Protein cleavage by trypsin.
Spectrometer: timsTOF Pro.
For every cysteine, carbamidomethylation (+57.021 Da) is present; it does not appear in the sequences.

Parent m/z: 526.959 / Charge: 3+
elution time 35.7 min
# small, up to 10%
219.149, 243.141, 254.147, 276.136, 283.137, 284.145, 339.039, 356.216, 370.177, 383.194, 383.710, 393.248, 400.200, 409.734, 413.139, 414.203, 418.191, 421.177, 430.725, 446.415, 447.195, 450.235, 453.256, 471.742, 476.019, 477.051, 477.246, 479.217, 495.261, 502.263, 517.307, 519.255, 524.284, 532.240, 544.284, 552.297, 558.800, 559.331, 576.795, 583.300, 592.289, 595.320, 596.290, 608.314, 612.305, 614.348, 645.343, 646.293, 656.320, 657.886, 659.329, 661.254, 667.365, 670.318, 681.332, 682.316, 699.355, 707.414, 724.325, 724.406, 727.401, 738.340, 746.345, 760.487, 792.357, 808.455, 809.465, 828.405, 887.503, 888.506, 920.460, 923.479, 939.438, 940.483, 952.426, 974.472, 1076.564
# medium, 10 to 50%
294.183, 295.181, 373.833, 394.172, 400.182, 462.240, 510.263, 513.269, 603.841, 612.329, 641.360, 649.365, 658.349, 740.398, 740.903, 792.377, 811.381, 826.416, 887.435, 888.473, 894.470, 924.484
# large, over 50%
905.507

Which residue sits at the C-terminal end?
It is lysine (K).

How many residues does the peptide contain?
A total of 14 residues.

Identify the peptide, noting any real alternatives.
VFQGNKPTNSIVFK (prob. 0.99)

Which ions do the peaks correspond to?
ion	m/z
a2	219.149
y2	294.183
y3	393.248
internal PTNS	400.182
internal FQGN	447.195
y8 2+	453.256
internal PTNSI	513.269
y9 2+	517.307
y12-NH3 2+	658.349
y6	707.414
y13 2+	740.398
y13 2+ M+1	740.903
y7	808.455
y7 M+1	809.465
y8-H2O	887.503
y8-NH3	888.473
y8-H2O M+1	888.506
y8	905.507

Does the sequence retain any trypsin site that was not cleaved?
Zero missed sites.

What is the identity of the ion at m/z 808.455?
The ion at m/z 808.455 is y7, corresponding to the last 7 residues (TNSIVFK), charge 1+.

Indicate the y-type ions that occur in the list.
y2, y3, y6, y7, y8, y9 and y13.